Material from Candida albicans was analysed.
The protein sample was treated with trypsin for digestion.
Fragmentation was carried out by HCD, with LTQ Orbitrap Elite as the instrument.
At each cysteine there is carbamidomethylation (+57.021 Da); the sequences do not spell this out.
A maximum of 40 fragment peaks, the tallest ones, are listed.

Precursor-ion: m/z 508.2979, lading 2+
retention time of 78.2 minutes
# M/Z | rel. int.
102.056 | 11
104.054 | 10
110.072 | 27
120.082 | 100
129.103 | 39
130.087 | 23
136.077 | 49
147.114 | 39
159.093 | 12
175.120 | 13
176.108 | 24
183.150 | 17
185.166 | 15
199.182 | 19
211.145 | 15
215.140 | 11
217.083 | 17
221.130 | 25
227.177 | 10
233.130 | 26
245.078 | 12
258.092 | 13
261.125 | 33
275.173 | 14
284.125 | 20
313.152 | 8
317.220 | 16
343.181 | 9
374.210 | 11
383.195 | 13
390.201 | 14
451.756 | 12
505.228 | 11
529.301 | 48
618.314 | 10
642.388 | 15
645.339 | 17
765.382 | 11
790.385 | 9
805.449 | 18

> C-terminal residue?
Lysine, written K.

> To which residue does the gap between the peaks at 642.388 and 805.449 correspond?
The interval measures 163.061 and matches tyrosine (Y), residue mass 163.063.

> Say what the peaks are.
129.10 = y1-H2O; 130.09 = y1-NH3; 136.08 = immonium Y; 147.11 = y1; 183.15 = a2; 211.15 = b2; 284.13 = internal PDA; 317.22 = y3; 374.21 = b3; 383.20 = internal PDAV; 451.76 = y8(2+); 529.30 = y5; 642.39 = y6; 805.45 = y7

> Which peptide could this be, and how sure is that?
LPYIPDAVK, 0.99

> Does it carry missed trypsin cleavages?
No, none.